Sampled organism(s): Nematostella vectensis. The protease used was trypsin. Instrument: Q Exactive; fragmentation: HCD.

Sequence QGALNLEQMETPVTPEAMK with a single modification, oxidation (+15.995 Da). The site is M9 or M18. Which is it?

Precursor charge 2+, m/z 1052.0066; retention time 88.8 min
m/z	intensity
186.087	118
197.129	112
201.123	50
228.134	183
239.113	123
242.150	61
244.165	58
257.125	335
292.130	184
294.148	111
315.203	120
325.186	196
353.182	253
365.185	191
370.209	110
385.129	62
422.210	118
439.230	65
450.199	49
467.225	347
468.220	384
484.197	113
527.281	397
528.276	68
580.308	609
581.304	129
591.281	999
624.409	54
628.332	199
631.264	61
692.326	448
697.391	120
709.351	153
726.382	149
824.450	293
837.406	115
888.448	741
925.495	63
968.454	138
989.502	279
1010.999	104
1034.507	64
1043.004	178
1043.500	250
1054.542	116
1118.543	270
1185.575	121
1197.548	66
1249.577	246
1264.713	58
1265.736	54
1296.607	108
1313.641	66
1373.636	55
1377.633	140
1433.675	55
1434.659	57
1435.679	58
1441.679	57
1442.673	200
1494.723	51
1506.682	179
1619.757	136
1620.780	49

site: M18 | peptide: QGALNLEQMETPVTPEAM[Oxidation]K. A fit to y5 at 591.281, y6 at 692.326 and y8 at 888.448 is obtained with M18 and not with M9.

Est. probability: 99%
Annotated peaks:
b2: 186.09
int. PV: 197.13
int. VT: 201.12
int. LN: 228.13
b3-H2O: 239.11
int. GAL: 242.15
b3: 257.13
y2: 294.15
b4-NH3: 353.18
y3: 365.19
b4: 370.21
b5-NH3: 467.23
y5-CH4SO: 527.28
b6-NH3: 580.31
y5: 591.28
y6-CH4SO: 628.33
y6: 692.33
b7-NH3: 709.35
b7: 726.38
y8-CH4SO: 824.45
b8-NH3: 837.41
y8: 888.45
y9-CH4SO: 925.50
b9-NH3: 968.45
y9: 989.50
parent-H2O 2+: 1043.00
parent-NH3 2+: 1043.50
y10-CH4SO: 1054.54
y10: 1118.54
y11-CH4SO: 1185.58
b11-H2O: 1197.55
y11: 1249.58
y12-CH4SO: 1313.64
y12: 1377.63
b14-H2O: 1494.72
y13: 1506.68
y14: 1619.76